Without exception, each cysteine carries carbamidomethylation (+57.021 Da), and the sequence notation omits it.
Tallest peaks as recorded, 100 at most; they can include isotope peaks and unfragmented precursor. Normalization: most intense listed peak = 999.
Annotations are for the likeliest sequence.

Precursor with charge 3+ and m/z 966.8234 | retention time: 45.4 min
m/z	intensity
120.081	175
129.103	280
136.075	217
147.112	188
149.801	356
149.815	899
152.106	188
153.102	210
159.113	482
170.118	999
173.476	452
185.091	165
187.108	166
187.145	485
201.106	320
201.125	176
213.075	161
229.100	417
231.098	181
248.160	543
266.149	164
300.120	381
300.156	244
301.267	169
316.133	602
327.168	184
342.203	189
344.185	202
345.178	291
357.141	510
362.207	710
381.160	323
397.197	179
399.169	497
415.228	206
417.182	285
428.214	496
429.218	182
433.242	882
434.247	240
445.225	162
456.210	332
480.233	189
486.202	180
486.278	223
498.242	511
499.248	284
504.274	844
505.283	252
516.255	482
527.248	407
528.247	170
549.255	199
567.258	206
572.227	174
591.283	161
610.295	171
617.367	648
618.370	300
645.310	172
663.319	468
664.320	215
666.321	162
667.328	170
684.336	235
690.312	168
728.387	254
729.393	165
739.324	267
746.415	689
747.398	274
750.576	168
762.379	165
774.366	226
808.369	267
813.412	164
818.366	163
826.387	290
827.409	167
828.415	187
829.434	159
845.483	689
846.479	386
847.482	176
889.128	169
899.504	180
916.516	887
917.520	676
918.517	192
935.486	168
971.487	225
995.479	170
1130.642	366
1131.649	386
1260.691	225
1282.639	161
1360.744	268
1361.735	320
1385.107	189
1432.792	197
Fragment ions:
- 147.11: y1
- 248.16: y2
- 362.21: y3
- 433.24: y4
- 504.27: y5
- 617.37: y6
- 746.42: y7
- 845.48: y8
- 916.52: y9
- 1130.64: y10
- 1360.74: y12
- 187.11: b2
- 129.10: y1-H2O
- 345.18: y3-NH3
- 415.23: y4-H2O
- 486.28: y5-H2O
- 728.39: y7-H2O
- 899.50: y9-NH3
- 935.49: y18-NH3++
- 266.15: b3-H2O
- 397.20: b4-H2O
- 684.34: b7-H2O
- 159.11: a2
- 300.12: internal-PSD
- 300.16: internal-AVE
- 316.13: internal-PMS
- 342.20: internal-VEL
- 357.14: internal-PSDG
- 417.18: internal-PMST
- 456.21: internal-PSDGV
- 527.25: internal-PSDGVA
- 663.32: internal-PMSTVF
- 120.08: imm(F)
- 136.08: imm(Y)
- 434.25: y4 isotope
- 528.25: internal-PSDGVA isotope
- 618.37: y6 isotope
- 664.32: internal-PMSTVF isotope
- 729.39: y7-H2O isotope
- 917.52: y9 isotope
- 918.52: y9 2nd isotope
- 1131.65: y10 isotope
Likeliest peptide: SVPMSTVFYPSDGVATEK(hib)AVELAANTK
Certainty: probable, 90%
Chemical formula: C128H204N30O44S
Share of listed intensity explained: 50%
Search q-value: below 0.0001
From protein: Transketolase (Tkt, P40142)
Protein's organism: Mus musculus
Stretches of unproven order: S1-V2, P3-A15, T16-E17

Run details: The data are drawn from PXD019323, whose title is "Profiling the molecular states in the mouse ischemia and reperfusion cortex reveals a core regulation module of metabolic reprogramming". The sample derives from Mus musculus. The peptides result from digestion with trypsin. Fragmentation by HCD; spectra measured on Q Exactive Plus.